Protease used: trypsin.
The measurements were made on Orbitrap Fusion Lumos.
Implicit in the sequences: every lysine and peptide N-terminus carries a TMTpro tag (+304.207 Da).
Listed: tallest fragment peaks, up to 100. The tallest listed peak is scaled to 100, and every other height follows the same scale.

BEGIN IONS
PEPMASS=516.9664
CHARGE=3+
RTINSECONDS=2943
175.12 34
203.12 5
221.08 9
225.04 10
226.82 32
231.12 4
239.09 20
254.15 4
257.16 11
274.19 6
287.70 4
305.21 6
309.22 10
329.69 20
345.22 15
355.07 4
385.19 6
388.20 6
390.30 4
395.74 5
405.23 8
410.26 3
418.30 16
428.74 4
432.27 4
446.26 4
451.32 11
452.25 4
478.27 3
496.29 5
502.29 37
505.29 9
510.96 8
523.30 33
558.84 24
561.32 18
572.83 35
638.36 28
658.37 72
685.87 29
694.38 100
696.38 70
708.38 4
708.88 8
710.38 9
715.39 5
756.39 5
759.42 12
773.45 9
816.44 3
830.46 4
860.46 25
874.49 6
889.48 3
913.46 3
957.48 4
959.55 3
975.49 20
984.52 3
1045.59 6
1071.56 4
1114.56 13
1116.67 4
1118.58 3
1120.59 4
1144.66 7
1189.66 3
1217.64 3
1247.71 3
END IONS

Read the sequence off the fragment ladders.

With m/z 516.9664 and charge 3+, the precursor has a neutral mass of 1547.877 Da.

y series, reading in from the C-terminus, initial value water plus a proton (19.018):
y1 175.12: +156.10 = R
y2 274.19: +99.07 = V
y3 405.23: +131.04 = M
y(n) 561.32: +156.09 = possibly R, or G + V (order not shown)
y(n) 658.37: +97.05 = P
y(n) 759.42: +101.05 = T
y(n) 860.46: +101.04 = T
y(n) 975.49: +115.03 = D
What remains between the final y ion and the whole peptide (MH+)? 573.39 = possibly L/I + R, after taking off the terminal +304.21 (order not shown)

From a start of one proton (1.007), the b ions read from the N-terminal end:
b1 418.30: +417.29 = L/I with the terminal +304.21
b(n) 1045.59: +627.29 = residues not identified by this step
b(n) 1144.66: +99.07 = V
Delta mass, final b ion to full peptide (MH+ minus water): 386.21 = residues not identified by this step

From b 418.30, y 975.49 and the neutral mass: 156.10 = R
From b 1045.59, y 561.32 and the neutral mass: 57.02 = G

Assigned peptide IRDTTPGVMVR, theoretical mass 1547.878 Da. Telling L from I takes more than these masses.

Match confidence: near certain, 99%
Marked peaks:
m/z 175.12: y1+
m/z 274.19: y2+
m/z 405.23: y3+
m/z 561.32: y5+
m/z 658.37: y6+
m/z 329.69: y6++
m/z 759.42: y7+
m/z 860.46: y8+
m/z 975.49: y9+
m/z 418.30: b1+
m/z 287.70: b2++
m/z 345.22: b3++
m/z 395.74: b4++
m/z 446.26: b5++
m/z 1045.59: b7+
m/z 523.30: b7++
m/z 1144.66: b8+
m/z 572.83: b8++
m/z 638.36: b9++
m/z 257.16: y2-NH3+
m/z 388.20: y3-NH3+
m/z 957.48: y9-H2O+
m/z 1114.56: y10-NH3+
m/z 773.45: b4-NH3+
m/z 874.49: b5-NH3+
m/z 390.30: a1+
m/z 1116.67: a8+
m/z 510.96: parent-H2O+++
m/z 203.12: internal VM-CO
m/z 231.12: internal VM
m/z 254.15: internal PGV
m/z 385.19: internal PGVM
m/z 305.21: intact tag